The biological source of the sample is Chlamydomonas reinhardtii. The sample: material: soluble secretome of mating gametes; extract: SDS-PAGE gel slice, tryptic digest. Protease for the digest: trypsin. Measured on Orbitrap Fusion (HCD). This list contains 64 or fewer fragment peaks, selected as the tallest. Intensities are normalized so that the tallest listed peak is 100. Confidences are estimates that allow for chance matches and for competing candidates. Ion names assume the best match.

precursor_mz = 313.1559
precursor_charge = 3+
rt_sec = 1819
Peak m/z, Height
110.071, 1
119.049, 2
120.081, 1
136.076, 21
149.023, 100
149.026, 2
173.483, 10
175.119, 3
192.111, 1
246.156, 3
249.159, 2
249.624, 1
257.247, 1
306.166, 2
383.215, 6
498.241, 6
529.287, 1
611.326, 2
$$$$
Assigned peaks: 175.119 y1 +R, 246.156 y2 +A, 383.215 y3 +H, 192.111 y3++, 498.241 y4 +D, 249.624 y4++, 611.326 y5 +L, 306.166 y5++, 110.071 H immonium, 136.076 Y immonium
Best match: YYLDHAR [0.99]
PTMs: none; Molecular formula: C43H60N12O12; Mass error: +0.5 ppm; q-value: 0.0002; Source protein: Uncharacterized protein (CHLRE_05g236150v5, A8J8D4); Taxon: Chlamydomonas reinhardtii; Order taken from the database: none